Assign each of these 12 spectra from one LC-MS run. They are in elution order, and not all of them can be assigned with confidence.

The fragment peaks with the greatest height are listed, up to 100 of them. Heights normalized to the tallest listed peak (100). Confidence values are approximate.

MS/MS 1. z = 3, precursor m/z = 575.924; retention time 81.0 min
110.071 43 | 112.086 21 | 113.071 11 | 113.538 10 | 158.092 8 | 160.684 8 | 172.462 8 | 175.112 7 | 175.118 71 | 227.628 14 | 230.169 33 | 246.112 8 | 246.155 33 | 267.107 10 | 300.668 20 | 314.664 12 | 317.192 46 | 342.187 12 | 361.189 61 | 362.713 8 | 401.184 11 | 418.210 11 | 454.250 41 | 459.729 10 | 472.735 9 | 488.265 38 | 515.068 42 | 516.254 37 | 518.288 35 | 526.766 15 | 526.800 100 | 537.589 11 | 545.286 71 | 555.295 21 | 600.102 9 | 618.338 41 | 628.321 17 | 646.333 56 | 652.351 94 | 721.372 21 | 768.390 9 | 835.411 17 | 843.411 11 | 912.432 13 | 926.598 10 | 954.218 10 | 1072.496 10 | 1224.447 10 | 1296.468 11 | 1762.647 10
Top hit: [TMT6plex]-SGGGGTM[Oxidation]NS[Phospho]PTHAAR (prob. 99%)
Bond coverage: 9 of 14
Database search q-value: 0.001
Fragment ions: 175.118 -> y(1), 246.155 -> y(2), 317.192 -> y(3), 454.250 -> y(4), 227.628 -> y(4)^2+, 555.295 -> y(5), 652.351 -> y(6), 488.265 -> b(4), 545.286 -> b(5), 646.333 -> b(6), 158.092 -> y(1)-NH3, 721.372 -> y(7)-H3PO4, 361.189 -> y(7)-H3PO4^2+, 835.411 -> y(8)-H3PO4, 418.210 -> y(8)-H3PO4^2+, 628.321 -> b(6)-H2O, 843.411 -> b(8)-CH4SO, 618.338 -> a(6), 110.071 -> H immonium, 112.086 -> R-NH3 immonium, 230.169 -> whole tag

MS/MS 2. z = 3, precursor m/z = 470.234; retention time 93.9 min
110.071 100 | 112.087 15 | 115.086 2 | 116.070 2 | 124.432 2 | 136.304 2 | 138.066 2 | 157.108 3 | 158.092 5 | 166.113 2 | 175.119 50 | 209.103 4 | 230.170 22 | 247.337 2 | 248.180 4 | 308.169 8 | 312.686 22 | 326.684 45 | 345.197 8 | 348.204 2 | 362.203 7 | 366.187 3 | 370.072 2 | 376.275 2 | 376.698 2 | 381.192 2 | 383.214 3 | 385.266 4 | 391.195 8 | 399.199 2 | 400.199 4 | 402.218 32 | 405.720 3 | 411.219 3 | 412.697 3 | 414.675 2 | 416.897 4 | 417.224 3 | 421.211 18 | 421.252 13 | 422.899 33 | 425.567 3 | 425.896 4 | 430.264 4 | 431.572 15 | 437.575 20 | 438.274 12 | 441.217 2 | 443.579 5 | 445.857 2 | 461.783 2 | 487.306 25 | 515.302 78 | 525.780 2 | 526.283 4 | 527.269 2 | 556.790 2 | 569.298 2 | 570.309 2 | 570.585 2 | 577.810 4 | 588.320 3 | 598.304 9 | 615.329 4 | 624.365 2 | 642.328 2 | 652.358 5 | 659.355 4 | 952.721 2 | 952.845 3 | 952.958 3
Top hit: [TMT6plex]-DGLHAST[Phospho]SRR (prob. 40%); else [TMT6plex]-DGLHASTS[Phospho]RR (prob. 40%); else [TMT6plex]-DGLHAS[Phospho]TSRR (prob. 15%)
Too few site-determining ions to place the modification firmly.
Fragment ions (best match): 175.119 -> y(1), 166.113 -> y(2)^2+, 345.197 -> b(1), 402.218 -> b(2), 515.302 -> b(3), 652.358 -> b(4), 326.684 -> b(4)^2+, 362.203 -> b(5)^2+, 405.720 -> b(6)^2+, 157.108 -> y(1)-H2O, 158.092 -> y(1)-NH3, 588.320 -> y(5)-H3PO4, 659.355 -> y(6)-H3PO4, 487.306 -> a(3), 624.365 -> a(4), 437.575 -> p-H3PO4^3+, 209.103 -> internal-HA, 308.169 -> internal-GLH, 110.071 -> H immonium, 112.087 -> R-NH3 immonium, 230.170 -> whole tag

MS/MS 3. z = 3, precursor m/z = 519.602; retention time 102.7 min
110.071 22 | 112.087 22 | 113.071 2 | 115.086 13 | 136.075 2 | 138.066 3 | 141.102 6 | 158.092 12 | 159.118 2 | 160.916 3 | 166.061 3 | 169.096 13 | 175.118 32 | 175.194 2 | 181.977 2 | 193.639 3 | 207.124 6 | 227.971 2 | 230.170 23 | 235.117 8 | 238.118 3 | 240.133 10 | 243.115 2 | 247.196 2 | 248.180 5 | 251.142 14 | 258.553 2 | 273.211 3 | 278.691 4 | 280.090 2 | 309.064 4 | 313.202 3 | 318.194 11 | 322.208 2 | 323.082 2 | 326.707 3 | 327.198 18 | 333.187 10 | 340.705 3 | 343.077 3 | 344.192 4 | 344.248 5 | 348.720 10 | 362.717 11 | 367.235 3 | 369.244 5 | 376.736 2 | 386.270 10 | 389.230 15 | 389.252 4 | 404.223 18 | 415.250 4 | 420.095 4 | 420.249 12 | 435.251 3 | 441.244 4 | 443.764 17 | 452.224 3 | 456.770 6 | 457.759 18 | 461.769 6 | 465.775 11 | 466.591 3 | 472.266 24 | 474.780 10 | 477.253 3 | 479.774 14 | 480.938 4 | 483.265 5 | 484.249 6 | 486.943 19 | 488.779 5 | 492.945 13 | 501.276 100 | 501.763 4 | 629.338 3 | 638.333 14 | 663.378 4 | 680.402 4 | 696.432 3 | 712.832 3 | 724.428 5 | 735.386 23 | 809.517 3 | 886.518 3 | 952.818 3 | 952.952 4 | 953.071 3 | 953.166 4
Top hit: [TMT6plex]-RPTS[Phospho]APHPAASR (prob. 70%); else [TMT6plex]-RPT[Phospho]SAPHPAASR (prob. 30%)
Too few site-determining ions to place the modification firmly.
Fragment ions (best match): 175.118 -> y(1), 333.187 -> y(3), 404.223 -> y(4), 501.276 -> y(5), 251.142 -> y(5)^2+, 638.333 -> y(6), 735.386 -> y(7), 386.270 -> b(1), 193.639 -> b(1)^2+, 158.092 -> y(1)-NH3, 483.265 -> y(5)-H2O, 484.249 -> y(5)-NH3, 327.198 -> b(4)-H3PO4^2+, 724.428 -> b(5)-H3PO4, 362.717 -> b(5)-H3PO4^2+, 479.774 -> b(7)-H3PO4^2+, 486.943 -> p-H3PO4^3+, 141.102 -> internal-AP-CO, 169.096 -> internal-AP, 207.124 -> internal-PH-CO, 235.117 -> internal-PH, 240.133 -> internal-PAA, 110.071 -> H immonium, 112.087 -> R-NH3 immonium, 230.170 -> whole tag

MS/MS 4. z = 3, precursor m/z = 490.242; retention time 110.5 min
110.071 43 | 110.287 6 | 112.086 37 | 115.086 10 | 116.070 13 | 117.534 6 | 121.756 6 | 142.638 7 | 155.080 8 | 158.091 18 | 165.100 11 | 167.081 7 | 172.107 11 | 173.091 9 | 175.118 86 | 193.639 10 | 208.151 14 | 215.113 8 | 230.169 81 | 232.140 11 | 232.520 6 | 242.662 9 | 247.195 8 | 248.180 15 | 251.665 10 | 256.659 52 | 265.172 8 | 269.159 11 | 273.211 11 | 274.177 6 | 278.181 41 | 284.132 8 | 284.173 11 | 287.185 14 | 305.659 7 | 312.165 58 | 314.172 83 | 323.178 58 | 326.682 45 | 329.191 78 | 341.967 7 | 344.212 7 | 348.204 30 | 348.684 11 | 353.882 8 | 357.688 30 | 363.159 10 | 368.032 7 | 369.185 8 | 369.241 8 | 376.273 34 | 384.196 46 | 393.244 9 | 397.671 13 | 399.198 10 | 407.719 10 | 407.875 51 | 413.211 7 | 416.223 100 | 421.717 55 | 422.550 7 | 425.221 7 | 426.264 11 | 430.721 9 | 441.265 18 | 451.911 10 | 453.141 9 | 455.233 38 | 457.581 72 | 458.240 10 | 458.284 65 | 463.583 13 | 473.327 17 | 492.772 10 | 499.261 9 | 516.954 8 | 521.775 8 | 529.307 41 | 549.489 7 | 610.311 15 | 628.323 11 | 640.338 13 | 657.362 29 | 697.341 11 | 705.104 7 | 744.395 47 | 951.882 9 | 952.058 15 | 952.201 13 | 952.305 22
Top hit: [TMT6plex]-RGS[Phospho]DSQISPGR (prob. 99%)
Bond coverage: 8 of 10
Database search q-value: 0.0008
Fragment ions: 175.118 -> y(1), 232.140 -> y(2), 329.191 -> y(3), 165.100 -> y(3)^2+, 416.223 -> y(4), 529.307 -> y(5), 657.362 -> y(6), 744.395 -> y(7), 193.639 -> b(1)^2+, 363.159 -> b(4)^2+, 158.091 -> y(1)-NH3, 215.113 -> y(2)-NH3, 312.165 -> y(3)-NH3, 399.198 -> y(4)-NH3, 640.338 -> y(6)-NH3, 426.264 -> b(2)-NH3, 256.659 -> b(3)-H3PO4^2+, 314.172 -> b(4)-H3PO4^2+, 357.688 -> b(5)-H3PO4^2+, 397.671 -> b(5)-H2O^2+, 421.717 -> b(6)-H3PO4^2+, 521.775 -> b(8)-H3PO4^2+, 457.581 -> p-H3PO4^3+, 155.080 -> internal-PG, 112.086 -> R-NH3 immonium, 230.169 -> whole tag

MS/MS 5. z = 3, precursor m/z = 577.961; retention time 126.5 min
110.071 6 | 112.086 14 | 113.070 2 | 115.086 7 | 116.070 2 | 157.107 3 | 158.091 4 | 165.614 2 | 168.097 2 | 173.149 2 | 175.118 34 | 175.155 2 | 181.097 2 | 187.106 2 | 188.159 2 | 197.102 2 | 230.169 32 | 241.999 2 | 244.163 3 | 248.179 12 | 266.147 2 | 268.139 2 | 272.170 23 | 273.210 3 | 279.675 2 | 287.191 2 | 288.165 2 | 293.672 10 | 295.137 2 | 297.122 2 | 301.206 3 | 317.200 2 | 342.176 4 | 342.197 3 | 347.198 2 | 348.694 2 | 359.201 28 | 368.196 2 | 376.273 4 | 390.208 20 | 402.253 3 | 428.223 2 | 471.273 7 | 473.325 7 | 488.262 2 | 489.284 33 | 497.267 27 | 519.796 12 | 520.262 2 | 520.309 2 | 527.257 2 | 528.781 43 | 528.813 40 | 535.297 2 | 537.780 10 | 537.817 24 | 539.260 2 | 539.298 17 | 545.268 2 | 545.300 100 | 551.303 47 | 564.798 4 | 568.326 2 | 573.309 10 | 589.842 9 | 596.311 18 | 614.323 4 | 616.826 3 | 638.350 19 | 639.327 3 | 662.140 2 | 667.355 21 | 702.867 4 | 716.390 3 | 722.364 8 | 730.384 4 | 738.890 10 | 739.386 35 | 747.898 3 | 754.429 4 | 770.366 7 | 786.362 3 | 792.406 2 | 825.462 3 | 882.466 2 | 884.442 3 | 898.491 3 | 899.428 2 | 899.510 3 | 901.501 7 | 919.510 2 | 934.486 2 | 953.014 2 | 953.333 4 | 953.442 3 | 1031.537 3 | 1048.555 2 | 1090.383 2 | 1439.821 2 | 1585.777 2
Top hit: [TMT6plex]-ATSPPAAGRPAS[Phospho]PSR (prob. 99%)
Bond coverage: 9 of 14
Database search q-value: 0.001
Fragment ions: 175.118 -> y(1), 359.201 -> y(3), 301.206 -> b(1), 402.253 -> b(2), 489.284 -> b(3), 754.429 -> b(6), 825.462 -> b(7), 519.796 -> b(9)^2+, 568.326 -> b(10)^2+, 157.107 -> y(1)-H2O, 158.091 -> y(1)-NH3, 342.176 -> y(3)-NH3, 428.223 -> y(4)-H3PO4, 596.311 -> y(6)-H3PO4, 1048.555 -> y(11)-H3PO4, 573.309 -> y(12)-H3PO4^2+, 616.826 -> y(13)-H3PO4^2+, 667.355 -> y(14)-H3PO4^2+, 471.273 -> b(3)-H2O, 638.350 -> b(12)-H3PO4^2+, 273.210 -> a(1), 545.300 -> p-H3PO4^3+, 266.147 -> internal-PPA, 112.086 -> R-NH3 immonium, 230.169 -> whole tag

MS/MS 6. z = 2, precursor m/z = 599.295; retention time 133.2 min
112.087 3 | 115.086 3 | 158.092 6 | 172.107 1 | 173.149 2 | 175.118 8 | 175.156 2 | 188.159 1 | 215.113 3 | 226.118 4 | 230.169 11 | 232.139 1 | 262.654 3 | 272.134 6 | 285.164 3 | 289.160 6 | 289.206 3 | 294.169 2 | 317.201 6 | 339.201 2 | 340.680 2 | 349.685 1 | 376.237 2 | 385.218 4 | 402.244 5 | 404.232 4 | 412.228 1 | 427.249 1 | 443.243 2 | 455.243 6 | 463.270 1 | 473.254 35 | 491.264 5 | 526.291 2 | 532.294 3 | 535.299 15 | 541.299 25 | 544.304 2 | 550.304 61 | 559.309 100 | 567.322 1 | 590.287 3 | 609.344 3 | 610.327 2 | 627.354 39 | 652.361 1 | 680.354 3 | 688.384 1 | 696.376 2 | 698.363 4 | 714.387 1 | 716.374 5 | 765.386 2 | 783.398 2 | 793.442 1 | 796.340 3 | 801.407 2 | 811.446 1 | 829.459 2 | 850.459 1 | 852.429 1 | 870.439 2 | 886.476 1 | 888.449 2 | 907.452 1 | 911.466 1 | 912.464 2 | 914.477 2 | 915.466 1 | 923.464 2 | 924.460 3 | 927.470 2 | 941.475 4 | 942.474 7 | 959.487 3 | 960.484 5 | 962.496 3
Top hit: [TMT6plex]-SSS[Phospho]PQLGGR (prob. 95%)
Bond coverage: 7 of 8
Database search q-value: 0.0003
Fragment ions: 175.118 -> y(1), 232.139 -> y(2), 289.160 -> y(3), 402.244 -> y(4), 627.354 -> y(6), 317.201 -> b(1), 404.232 -> b(2), 796.340 -> b(5), 158.092 -> y(1)-NH3, 215.113 -> y(2)-NH3, 272.134 -> y(3)-NH3, 385.218 -> y(4)-NH3, 610.327 -> y(6)-NH3, 696.376 -> y(7)-H3PO4, 473.254 -> b(3)-H3PO4, 698.363 -> b(5)-H3PO4, 811.446 -> b(6)-H3PO4, 289.206 -> a(1), 376.237 -> a(2), 550.304 -> p-H3PO4^2+, 590.287 -> p-H2O^2+, 226.118 -> internal-PQ, 339.201 -> internal-PQL, 112.087 -> R-NH3 immonium, 230.169 -> whole tag

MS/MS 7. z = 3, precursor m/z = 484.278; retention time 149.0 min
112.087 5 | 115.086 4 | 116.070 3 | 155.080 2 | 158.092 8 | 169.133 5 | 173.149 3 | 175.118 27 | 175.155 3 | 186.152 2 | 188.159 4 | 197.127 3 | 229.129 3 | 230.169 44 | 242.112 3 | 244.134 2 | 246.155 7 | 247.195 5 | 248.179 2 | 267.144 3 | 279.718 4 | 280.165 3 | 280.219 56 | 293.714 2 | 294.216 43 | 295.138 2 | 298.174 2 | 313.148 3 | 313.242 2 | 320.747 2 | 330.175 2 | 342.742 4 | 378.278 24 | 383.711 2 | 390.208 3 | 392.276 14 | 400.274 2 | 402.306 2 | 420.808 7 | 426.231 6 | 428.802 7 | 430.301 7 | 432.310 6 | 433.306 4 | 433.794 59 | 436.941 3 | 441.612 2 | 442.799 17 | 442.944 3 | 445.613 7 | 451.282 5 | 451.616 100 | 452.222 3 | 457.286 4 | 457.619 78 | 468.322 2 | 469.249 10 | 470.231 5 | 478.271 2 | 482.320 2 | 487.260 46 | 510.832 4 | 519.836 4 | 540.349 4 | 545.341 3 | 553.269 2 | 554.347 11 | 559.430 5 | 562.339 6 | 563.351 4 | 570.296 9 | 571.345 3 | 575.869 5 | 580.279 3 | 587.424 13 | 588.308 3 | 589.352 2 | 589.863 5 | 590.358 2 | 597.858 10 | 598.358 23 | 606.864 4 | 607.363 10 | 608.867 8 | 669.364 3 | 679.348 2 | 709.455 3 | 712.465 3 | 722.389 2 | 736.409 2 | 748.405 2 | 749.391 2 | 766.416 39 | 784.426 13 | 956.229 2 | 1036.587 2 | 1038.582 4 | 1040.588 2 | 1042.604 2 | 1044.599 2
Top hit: [TMT6plex]-K[TMT6plex]PVT[Phospho]PGSAR (prob. 99%)
Bond coverage: 7 of 8
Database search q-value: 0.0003
Fragment ions: 175.118 -> y(1), 246.155 -> y(2), 390.208 -> y(4), 487.260 -> y(5), 244.134 -> y(5)^2+, 587.424 -> b(1), 294.216 -> b(1)^2+, 342.742 -> b(2)^2+, 392.276 -> b(3)^2+, 158.092 -> y(1)-NH3, 229.129 -> y(2)-NH3, 469.249 -> y(5)-H2O, 470.231 -> y(5)-NH3, 570.296 -> y(6)-H3PO4, 669.364 -> y(7)-H3PO4, 766.416 -> y(8)-H3PO4, 383.711 -> y(8)-H3PO4^2+, 433.794 -> b(4)-H3PO4^2+, 482.320 -> b(5)-H3PO4^2+, 510.832 -> b(6)-H3PO4^2+, 554.347 -> b(7)-H3PO4^2+, 589.863 -> b(8)-H3PO4^2+, 559.430 -> a(1), 451.616 -> p-H3PO4^3+, 478.271 -> p-H2O^3+, 155.080 -> internal-PG, 169.133 -> internal-PV-CO, 197.127 -> internal-PV, 242.112 -> internal-PGS, 313.148 -> internal-PGSA, 112.087 -> R-NH3 immonium, 230.169 -> whole tag

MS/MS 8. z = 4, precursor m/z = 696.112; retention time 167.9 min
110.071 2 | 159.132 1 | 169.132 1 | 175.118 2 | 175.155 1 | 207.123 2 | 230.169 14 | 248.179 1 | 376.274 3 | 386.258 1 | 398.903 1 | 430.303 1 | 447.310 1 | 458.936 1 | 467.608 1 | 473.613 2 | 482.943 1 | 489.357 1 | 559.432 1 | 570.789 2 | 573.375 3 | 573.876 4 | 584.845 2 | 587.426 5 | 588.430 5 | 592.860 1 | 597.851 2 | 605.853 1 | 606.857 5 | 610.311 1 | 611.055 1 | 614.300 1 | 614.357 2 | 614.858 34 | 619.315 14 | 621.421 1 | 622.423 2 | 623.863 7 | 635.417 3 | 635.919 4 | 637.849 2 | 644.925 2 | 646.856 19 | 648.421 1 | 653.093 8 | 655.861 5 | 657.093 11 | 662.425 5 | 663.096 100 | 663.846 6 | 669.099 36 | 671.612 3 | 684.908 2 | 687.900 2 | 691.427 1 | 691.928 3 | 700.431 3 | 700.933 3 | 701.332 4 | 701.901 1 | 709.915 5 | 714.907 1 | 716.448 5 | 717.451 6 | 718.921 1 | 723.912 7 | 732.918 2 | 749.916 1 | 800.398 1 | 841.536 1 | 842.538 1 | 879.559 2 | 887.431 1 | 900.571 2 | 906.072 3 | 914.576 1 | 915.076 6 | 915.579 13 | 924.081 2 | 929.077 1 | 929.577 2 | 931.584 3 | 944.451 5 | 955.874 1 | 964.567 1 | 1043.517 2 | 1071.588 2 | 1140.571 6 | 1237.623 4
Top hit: [TMT6plex]-VGGTS[Phospho]GGK[TMT6plex]QPHPPVGSVSGASSHR (prob. 55%); else [TMT6plex]-VGGT[Phospho]SGGK[TMT6plex]QPHPPVGSVSGASSHR (prob. 35%)
Too few site-determining ions to place the modification firmly.
Fragment ions (best match): 175.118 -> y(1), 614.300 -> y(6), 701.332 -> y(7), 800.398 -> y(8), 887.431 -> y(9), 944.451 -> y(10), 1043.517 -> y(11), 1140.571 -> y(12), 570.789 -> y(12)^2+, 1237.623 -> y(13), 619.315 -> y(13)^2+, 386.258 -> b(2), 610.311 -> y(13)-H2O^2+, 606.857 -> b(9)-H3PO4^2+, 723.912 -> b(11)-H3PO4^2+, 671.612 -> p-H3PO4^4+, 110.071 -> H immonium, 230.169 -> whole tag

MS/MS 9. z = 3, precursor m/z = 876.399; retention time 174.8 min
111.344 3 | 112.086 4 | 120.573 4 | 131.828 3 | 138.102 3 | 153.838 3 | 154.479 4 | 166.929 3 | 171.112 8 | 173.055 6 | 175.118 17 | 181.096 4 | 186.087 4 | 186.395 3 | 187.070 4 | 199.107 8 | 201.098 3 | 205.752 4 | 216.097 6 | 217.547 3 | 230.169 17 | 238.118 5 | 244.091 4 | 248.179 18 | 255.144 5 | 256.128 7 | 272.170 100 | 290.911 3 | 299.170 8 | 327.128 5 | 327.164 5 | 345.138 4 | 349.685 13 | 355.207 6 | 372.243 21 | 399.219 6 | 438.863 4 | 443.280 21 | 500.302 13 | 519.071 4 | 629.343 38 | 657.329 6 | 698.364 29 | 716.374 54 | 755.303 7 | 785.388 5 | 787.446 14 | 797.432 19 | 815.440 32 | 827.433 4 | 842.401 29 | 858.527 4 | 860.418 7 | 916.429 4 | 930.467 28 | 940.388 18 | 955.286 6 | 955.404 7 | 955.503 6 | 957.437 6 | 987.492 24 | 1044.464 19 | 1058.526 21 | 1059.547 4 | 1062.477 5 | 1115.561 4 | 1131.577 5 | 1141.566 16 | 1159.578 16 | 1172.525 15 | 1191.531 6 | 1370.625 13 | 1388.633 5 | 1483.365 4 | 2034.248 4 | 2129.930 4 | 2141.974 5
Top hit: [TMT6plex]-AAAGESVDGATPTGASDGGASSQT[Phospho]PR (prob. 95%)
Bond coverage: 14 of 25
Fragment ions: 175.118 -> y(1), 272.170 -> y(2), 755.303 -> y(6), 940.388 -> y(9), 372.243 -> b(2), 443.280 -> b(3), 500.302 -> b(4), 629.343 -> b(5), 716.374 -> b(6), 815.440 -> b(7), 930.467 -> b(8), 987.492 -> b(9), 1058.526 -> b(10), 1159.578 -> b(11), 255.144 -> y(2)-NH3, 355.207 -> y(3)-H3PO4, 657.329 -> y(6)-H3PO4, 785.388 -> y(8)-H3PO4, 842.401 -> y(9)-H3PO4, 957.437 -> y(10)-H3PO4, 1044.464 -> y(11)-H3PO4, 1172.525 -> y(13)-H3PO4, 1370.625 -> y(15)-H3PO4, 698.364 -> b(6)-H2O, 797.432 -> b(7)-H2O, 1141.566 -> b(11)-H2O, 787.446 -> a(7), 1131.577 -> a(11), 171.112 -> internal-TP-CO, 173.055 -> internal-DG, 181.096 -> internal-TP-H2O, 186.087 -> internal-GGA, 187.070 -> internal-GE, 199.107 -> internal-TP, 216.097 -> internal-SQ, 238.118 -> internal-PTG-H2O, 244.091 -> internal-DGA, 256.128 -> internal-PTG, 327.164 -> internal-GATP, 345.138 -> internal-AGES, 112.086 -> R-NH3 immonium, 230.169 -> whole tag

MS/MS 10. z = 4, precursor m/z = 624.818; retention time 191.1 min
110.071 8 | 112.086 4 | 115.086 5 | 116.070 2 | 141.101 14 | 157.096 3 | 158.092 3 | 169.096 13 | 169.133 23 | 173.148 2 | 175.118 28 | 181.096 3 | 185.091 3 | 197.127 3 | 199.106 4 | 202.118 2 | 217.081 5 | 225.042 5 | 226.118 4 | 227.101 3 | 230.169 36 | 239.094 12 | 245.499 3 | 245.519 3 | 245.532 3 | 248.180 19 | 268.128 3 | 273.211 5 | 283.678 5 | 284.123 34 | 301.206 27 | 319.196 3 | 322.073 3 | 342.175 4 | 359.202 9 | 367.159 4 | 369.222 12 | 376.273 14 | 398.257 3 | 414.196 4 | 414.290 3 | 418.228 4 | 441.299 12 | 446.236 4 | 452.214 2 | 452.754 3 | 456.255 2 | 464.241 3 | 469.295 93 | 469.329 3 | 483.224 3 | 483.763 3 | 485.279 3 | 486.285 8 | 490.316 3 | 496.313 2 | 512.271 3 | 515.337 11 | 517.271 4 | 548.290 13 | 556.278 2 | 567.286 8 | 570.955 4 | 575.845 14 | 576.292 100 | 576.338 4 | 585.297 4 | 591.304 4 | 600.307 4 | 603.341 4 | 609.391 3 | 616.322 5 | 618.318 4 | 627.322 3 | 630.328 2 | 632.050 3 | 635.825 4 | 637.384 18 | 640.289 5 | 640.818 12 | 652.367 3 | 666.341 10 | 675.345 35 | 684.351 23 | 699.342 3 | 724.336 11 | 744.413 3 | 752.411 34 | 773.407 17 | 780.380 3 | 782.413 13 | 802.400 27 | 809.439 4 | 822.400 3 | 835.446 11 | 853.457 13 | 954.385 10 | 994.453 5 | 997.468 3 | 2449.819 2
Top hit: [TMT6plex]-APAPADTPVPAGPRS[Phospho]PSTASPSR (prob. 98%)
Bond coverage: 14 of 22
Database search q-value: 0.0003
Fragment ions: 175.118 -> y(1), 359.202 -> y(3), 446.236 -> y(4), 517.271 -> y(5), 618.318 -> y(6), 802.400 -> y(8), 640.289 -> y(12)^2+, 724.336 -> y(14)^2+, 483.224 -> y(14)^3+, 822.400 -> y(16)^2+, 301.206 -> b(1), 398.257 -> b(2), 469.295 -> b(3), 637.384 -> b(5), 752.411 -> b(6), 853.457 -> b(7), 158.092 -> y(1)-NH3, 342.175 -> y(3)-NH3, 600.307 -> y(6)-H2O, 591.304 -> y(12)-H3PO4^2+, 675.345 -> y(14)-H3PO4^2+, 773.407 -> y(16)-H3PO4^2+, 835.446 -> b(7)-H2O, 273.211 -> a(1), 441.299 -> a(3), 609.391 -> a(5), 226.118 -> internal-PAG, 284.123 -> internal-PAD, 452.214 -> internal-PAPAD, 112.086 -> R-NH3 immonium, 230.169 -> whole tag

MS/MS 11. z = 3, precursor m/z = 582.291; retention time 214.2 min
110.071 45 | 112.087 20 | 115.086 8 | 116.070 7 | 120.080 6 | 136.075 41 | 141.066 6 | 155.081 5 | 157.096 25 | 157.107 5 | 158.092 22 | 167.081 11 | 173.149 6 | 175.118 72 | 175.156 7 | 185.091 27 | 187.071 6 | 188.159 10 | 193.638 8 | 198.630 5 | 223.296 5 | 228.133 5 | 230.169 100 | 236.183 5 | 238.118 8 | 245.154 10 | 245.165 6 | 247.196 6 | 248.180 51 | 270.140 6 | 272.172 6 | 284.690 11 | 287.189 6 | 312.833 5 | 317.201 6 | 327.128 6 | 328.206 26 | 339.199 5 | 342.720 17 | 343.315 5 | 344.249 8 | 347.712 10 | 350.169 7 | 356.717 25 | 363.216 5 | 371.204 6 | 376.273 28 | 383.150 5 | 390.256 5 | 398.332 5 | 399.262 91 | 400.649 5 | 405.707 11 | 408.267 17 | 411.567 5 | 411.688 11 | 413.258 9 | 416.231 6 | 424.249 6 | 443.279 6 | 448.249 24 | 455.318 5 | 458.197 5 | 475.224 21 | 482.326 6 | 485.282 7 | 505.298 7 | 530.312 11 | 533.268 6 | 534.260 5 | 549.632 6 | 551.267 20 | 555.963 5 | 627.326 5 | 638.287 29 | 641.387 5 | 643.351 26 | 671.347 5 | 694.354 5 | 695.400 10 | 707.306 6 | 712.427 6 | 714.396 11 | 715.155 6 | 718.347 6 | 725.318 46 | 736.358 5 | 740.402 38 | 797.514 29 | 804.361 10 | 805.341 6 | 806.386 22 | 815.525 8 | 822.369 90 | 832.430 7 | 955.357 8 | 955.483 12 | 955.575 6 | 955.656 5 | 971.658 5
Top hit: [TMT6plex]-RLS[Phospho]SGIPSYGGGER (prob. 85%); else [TMT6plex]-RLSS[Phospho]GIPSYGGGER (prob. 15%)
Too few site-determining ions to place the modification firmly.
Bond coverage: 7 of 13
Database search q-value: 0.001
Fragment ions (best match): 175.118 -> y(1), 475.224 -> y(5), 238.118 -> y(5)^2+, 638.287 -> y(6), 725.318 -> y(7), 822.369 -> y(8), 411.688 -> y(8)^2+, 193.638 -> b(1)^2+, 405.707 -> b(5)^2+, 157.107 -> y(1)-H2O, 158.092 -> y(1)-NH3, 458.197 -> y(5)-NH3, 707.306 -> y(7)-H2O, 804.361 -> y(8)-H2O, 805.341 -> y(8)-NH3, 482.326 -> b(2)-NH3, 284.690 -> b(3)-H3PO4^2+, 736.358 -> b(4)-NH3, 328.206 -> b(4)-H3PO4^2+, 712.427 -> b(5)-H3PO4, 356.717 -> b(5)-H3PO4^2+, 413.258 -> b(6)-H3PO4^2+, 505.298 -> b(8)-H3PO4^2+, 549.632 -> p-H3PO4^3+, 112.087 -> R-NH3 immonium, 136.075 -> Y immonium, 230.169 -> whole tag

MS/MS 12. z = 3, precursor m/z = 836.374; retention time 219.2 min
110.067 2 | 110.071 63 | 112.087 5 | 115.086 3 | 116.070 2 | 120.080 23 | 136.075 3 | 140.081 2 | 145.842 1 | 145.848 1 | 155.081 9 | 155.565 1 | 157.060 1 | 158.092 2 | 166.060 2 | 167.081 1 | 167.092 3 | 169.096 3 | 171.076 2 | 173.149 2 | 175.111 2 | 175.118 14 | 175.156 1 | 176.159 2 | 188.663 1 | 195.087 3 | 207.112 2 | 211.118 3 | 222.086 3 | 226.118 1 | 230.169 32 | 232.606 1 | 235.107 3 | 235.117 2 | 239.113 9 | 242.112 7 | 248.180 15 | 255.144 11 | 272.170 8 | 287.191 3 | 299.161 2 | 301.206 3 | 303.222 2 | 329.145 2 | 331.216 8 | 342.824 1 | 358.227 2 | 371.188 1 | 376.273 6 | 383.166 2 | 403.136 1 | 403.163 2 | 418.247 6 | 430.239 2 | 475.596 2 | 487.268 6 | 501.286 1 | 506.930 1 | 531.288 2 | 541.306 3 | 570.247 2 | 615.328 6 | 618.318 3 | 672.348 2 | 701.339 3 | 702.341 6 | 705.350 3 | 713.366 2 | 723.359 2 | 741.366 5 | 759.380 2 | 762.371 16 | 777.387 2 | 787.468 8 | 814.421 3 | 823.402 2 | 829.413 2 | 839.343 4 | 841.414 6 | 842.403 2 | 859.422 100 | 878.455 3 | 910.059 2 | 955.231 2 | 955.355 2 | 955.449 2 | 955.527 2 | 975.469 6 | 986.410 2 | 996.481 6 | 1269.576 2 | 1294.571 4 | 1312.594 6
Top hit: [TMT6plex]-TSS[Phospho]QGSFSFGDTHPGSSTSAPR (prob. 90%)
Bond coverage: 12 of 21
Fragment ions: 175.118 -> y(1), 272.170 -> y(2), 430.239 -> y(4), 531.288 -> y(5), 618.318 -> y(6), 705.350 -> y(7), 762.371 -> y(8), 859.422 -> y(9), 996.481 -> y(10), 1269.576 -> y(13), 331.216 -> b(1), 418.247 -> b(2), 158.092 -> y(1)-NH3, 255.144 -> y(2)-NH3, 207.112 -> y(4)-NH3^2+, 841.414 -> y(9)-H2O, 842.403 -> y(9)-NH3, 487.268 -> b(3)-H3PO4, 615.328 -> b(4)-H3PO4, 672.348 -> b(5)-H3PO4, 759.380 -> b(6)-H3PO4, 839.343 -> b(6)-H2O, 986.410 -> b(7)-H2O, 1312.594 -> b(11)-H3PO4, 303.222 -> a(1), 155.081 -> internal-PG, 169.096 -> internal-AP, 211.118 -> internal-TH-CO, 235.107 -> internal-SF, 235.117 -> internal-HP, 239.113 -> internal-TH, 242.112 -> internal-PGS, 329.145 -> internal-PGSS, 110.071 -> H immonium, 112.087 -> R-NH3 immonium, 120.080 -> F immonium, 230.169 -> whole tag

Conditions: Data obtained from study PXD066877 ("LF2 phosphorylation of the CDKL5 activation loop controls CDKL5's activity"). Species of origin: Chlamydomonas reinhardtii. Sample conditions: method: TMT 6-plex, Q Exactive Plus. Digestion enzyme: trypsin. Fragmentation method: HCD.